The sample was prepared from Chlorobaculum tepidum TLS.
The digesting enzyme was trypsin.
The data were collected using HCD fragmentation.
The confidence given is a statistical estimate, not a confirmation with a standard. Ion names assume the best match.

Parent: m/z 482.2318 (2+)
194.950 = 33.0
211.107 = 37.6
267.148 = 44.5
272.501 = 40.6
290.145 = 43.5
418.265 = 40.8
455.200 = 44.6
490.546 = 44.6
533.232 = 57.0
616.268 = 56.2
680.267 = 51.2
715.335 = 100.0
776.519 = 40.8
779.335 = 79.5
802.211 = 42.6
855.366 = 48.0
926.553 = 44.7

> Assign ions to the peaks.
| m/z | ion |
|---|---|
| 290.145 | y2+ |
| 533.232 | y4+ |
| 616.268 | y5-CH4SO+ |
| 680.267 | y5+ |
| 715.335 | y6-CH4SO+ |
| 779.335 | y6+ |

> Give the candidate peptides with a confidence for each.
ALVM(ox)NEDR [99%]

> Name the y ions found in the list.
y2, y4, y5 and y6.

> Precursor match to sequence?
Taking 482.2318 as the calculated m/z, the error equals -0.1 ppm.

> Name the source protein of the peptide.
Uncharacterized protein (CT1804, Q8KBI3), residues 92 to 99.

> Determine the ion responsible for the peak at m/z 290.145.
The identity of the m/z 290.145 peak is y2+: the last 2 residues (DR), charge 1+.